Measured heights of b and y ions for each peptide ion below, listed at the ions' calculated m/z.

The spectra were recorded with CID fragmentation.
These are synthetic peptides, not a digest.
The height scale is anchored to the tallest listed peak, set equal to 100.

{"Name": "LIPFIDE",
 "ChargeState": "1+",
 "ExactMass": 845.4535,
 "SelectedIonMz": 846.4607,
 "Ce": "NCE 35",
 "mass_to_charge": [699.408,620.293,584.381,471.297,376.171],
 "rel": [2,100,9,5,2],
 "ann": ["b6","y5","b5","b4","y3"]}

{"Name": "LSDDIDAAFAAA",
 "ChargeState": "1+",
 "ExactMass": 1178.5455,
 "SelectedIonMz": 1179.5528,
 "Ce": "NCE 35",
 "mass_to_charge": [1090.505,1019.468,979.437,948.431,801.362,730.325,659.288,544.261,431.177],
 "rel": [100,65,1,39,18,7,3,1,1],
 "ann": ["b11","b10","y10","b9","b8","b7","b6","b5","b4"]}

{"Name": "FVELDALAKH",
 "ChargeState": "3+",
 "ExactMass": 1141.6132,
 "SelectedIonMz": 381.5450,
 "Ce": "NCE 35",
 "mass_to_charge": [654.357,604.298,539.330,498.280,448.745,355.209,327.682,270.169,247.144,234.650,156.077],
 "rel": [1,2,1,20,100,3,1,10,13,1,3],
 "ann": ["y6","b5","y5","y9^2","y8^2","y3","y6^2","y5^2","b2","y4^2","y1"]}

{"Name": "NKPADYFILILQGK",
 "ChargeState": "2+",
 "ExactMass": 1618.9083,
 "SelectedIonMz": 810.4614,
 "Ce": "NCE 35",
 "mass_to_charge": [1416.789,1377.778,1288.730,1280.725,1209.688,1175.646,1094.661,1062.562,949.478,931.598,836.394,784.529,753.440,689.325,671.445,558.361,526.262,445.277,332.193,243.145],
 "rel": [3,100,4,3,4,10,17,5,4,7,2,7,7,18,7,7,7,7,2,4],
 "ann": ["b12","y12","b11","y11","y10","b10","y9","b9","b8","y8","b7","y7","y13^2","b6","y6","y5","b5","y4","y3","b2"]}

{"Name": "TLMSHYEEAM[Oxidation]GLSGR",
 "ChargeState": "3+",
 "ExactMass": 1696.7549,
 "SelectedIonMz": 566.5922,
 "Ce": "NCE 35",
 "mass_to_charge": [1062.456,991.419,862.376,836.393,762.329,742.319,733.334,707.350,690.302,676.799,636.313,633.760,605.249,531.732,496.213,489.278,483.221,433.212,432.257,418.700,354.179,346.180,319.172,232.140,215.139,175.119],
 "rel": [7,7,4,3,7,100,20,4,20,20,15,14,42,24,5,50,14,4,9,3,8,1,36,4,8,3],
 "ann": ["b9","b8","b7","y8","b14^2","y13^2","b6","y7","b12^2","y12^2","y6","b11^2","b10^2","b9^2","b8^2","y5","y9^2","b4","y4","y8^2","y7^2","b3","y3","y2","b2","y1"]}

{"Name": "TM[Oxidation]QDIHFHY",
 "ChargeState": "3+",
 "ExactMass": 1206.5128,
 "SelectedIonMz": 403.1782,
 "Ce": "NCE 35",
 "mass_to_charge": [605.260,603.267,553.740,513.727,492.176,480.222,466.208,416.193,377.149,371.663,358.679,302.137,249.090,182.081],
 "rel": [1,3,11,14,27,16,6,2,2,2,100,6,7,7],
 "ann": ["b5","y4","y8^2","b8^2","b4","y7^2","y3","y6^2","b3","b6^2","y5^2","y4^2","b2","y1"]}

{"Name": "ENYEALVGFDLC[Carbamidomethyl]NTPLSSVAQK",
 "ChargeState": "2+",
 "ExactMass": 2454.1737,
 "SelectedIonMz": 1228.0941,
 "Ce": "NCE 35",
 "mass_to_charge": [1923.879,1919.990,1848.952,1836.847,1735.868,1636.800,1626.710,1579.778,1525.663,1432.710,1411.620,1317.683,1251.589,1204.599,1138.505,1106.551,1044.568,1025.020,1023.478,960.498,930.525,924.980,876.410,868.438,829.478,819.388,732.425,720.320,619.341,607.236,602.803,532.309,445.277,346.208],
 "rel": [2,3,6,4,20,100,16,15,4,33,3,16,4,24,5,7,13,6,10,3,12,5,4,2,40,15,1,9,11,2,1,4,2,1],
 "ann": ["b17","y18","y17","b16","y16","y15","b14","y14","b13","y13","b12","y12","b11","y11","b10","y20^2","y10","y19^2","b9","y18^2","y9","y17^2","b8","y16^2","y8","b7","y7","b6","y6","b5","y11^2","y5","y4","y3"]}

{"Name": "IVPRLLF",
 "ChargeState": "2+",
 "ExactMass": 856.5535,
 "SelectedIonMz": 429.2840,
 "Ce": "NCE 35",
 "mass_to_charge": [692.482,645.408,346.745,323.208,213.160,166.086],
 "rel": [5,100,2,26,37,2],
 "ann": ["b6","y5","b6^2","y5^2","b2","y1"]}

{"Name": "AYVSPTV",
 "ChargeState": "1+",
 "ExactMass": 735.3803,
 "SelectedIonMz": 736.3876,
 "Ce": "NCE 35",
 "mass_to_charge": [665.350,619.309,518.261,502.287,421.208,403.219,334.176,316.187,235.108,219.134],
 "rel": [1,29,8,15,16,54,3,100,2,4],
 "ann": ["y6","b6","b5","y5","b4","y4","b3","y3","b2","y2"]}